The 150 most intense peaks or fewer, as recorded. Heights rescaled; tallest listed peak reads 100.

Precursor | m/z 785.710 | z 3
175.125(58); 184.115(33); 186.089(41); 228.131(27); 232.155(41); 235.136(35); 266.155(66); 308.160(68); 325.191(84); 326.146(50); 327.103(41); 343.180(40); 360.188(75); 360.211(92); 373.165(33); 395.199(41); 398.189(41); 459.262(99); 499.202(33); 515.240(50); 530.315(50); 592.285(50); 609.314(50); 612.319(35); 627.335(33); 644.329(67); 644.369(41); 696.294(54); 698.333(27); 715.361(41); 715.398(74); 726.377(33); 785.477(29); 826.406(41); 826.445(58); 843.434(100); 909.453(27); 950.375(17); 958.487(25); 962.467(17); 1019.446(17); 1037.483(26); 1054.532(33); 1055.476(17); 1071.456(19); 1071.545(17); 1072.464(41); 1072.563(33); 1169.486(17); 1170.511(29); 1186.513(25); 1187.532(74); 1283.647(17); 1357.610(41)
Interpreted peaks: y1 = 175.125 | y3 = 360.188 | y4 = 459.262 | y5 = 530.315 | y6 = 644.329 | y7 = 715.398 | y8 = 843.434 | y9 = 958.487 | y11 = 1187.532 | y13 = 1357.610 | y22++ = 1072.563 | b3 = 325.191 | b8 = 726.377 | b12 = 1055.476 | b14 = 1283.647 | y3-NH3 = 343.180 | y6-NH3 = 627.335 | y7-NH3 = 698.333 | y8-NH3 = 826.406 | y11-H2O = 1169.486 | y11-NH3 = 1170.511 | b3-NH3 = 308.160 | b4-NH3 = 395.199 | b7-H2O = 609.314 | b10-H2O = 909.453 | b12-H2O = 1037.483 | int AN = 186.089 | int VQ = 228.131
Candidate sequences:
1. NPISGSAVNSAGIDNN[Deamidated]QANAVQGR, probability 0.80
2. NPISGSAVNSAGIDN[Deamidated]NQANAVQGR, probability 0.05
From protein: Outer membrane protein (BB406_06475, A0AAE5U887) | Location: 281-304 | Species: Helicobacter pylori | Precursor neutral mass: 2354.108 Da

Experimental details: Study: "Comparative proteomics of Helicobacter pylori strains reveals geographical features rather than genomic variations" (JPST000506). Experimental condition: organism: Helicobacter pylori. Protease: trypsin.